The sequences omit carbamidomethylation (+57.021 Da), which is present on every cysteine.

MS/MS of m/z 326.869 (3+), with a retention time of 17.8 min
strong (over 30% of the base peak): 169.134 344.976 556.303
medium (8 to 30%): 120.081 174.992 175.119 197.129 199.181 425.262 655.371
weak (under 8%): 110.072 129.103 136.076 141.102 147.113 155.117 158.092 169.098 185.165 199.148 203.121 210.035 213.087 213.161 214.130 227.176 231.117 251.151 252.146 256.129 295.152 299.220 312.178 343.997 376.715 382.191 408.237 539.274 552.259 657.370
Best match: LIPVMIHR 0.99
Chemical formula: C45H79N13O9S; Calculated mass: 977.5844 Da; Cleavages seen: 6 of 7; Protein: Threonine--tRNA ligase (thrS, Q9KMN7); Protein's organism: Vibrio cholerae; Measured neutral mass: 977.585 Da; Stretches of unproven order: none
Interpreted peaks: 556.303: y4 | 169.134: int. PV-CO | 199.181: a2 | 175.119: y1 | 655.371: y5 | 197.129: int. PV | 425.262: y3 | 312.178: y2 | 295.152: y2-NH3 | 110.072: immonium H | 539.274: y4-NH3 | 382.191: int. MIH | 158.092: y1-NH3 | 227.176: b2 | 251.151: int. IH | 408.237: y3-NH3 | 203.121: int. VM-CO | 376.715: y6(2+) | 231.117: int. VM

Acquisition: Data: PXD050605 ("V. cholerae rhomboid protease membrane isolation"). The sample under study is from Vibrio cholerae O1 biovar El Tor str. N16961. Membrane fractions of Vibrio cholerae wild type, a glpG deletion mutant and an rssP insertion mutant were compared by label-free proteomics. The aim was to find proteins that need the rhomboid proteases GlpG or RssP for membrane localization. Cells lysed by French Press, membranes pelleted by ultracentrifugation, SDS-PAGE gel cut into 10 bands, in-gel trypsin digestion, nanoLC-MS/MS on Orbitrap Fusion Lumos, data-dependent acquisition. The sample: strain: N16961; material: membrane fraction; fraction: gel band 10. The peptides come from proteins digested with trypsin. Data were collected on Orbitrap Fusion Lumos.